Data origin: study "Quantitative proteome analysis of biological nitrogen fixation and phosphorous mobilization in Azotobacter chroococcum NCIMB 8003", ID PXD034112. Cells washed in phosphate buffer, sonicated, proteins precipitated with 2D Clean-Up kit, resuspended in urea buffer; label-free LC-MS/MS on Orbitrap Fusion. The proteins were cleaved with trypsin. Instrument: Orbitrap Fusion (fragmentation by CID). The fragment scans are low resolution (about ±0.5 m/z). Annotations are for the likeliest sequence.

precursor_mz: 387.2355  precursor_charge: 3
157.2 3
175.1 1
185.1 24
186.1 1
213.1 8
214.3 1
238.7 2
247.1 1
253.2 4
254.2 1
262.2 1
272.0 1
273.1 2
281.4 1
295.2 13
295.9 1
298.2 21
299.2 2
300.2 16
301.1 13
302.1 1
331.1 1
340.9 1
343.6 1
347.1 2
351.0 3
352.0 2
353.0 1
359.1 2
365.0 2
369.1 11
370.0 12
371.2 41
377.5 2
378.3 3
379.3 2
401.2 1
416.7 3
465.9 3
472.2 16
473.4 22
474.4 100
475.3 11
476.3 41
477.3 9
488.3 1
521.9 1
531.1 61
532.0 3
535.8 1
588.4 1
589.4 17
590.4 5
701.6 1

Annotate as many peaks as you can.
474.4 is y8 2+, 531.1 is y9 2+, 185.1 is a2, 472.2 is b8 2+, 300.2 is a3, 213.1 is b2, 416.7 is y7 2+

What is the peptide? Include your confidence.
VLDMLEKLAK [high]

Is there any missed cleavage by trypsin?
1 skipped, after K7.

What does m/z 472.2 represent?
At m/z 472.2 the ion is b8 2+, which denotes the first 8 residues (VLDMLEKL), charge 2+.

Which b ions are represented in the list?
b2 and b8.

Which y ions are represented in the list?
y7, y8 and y9.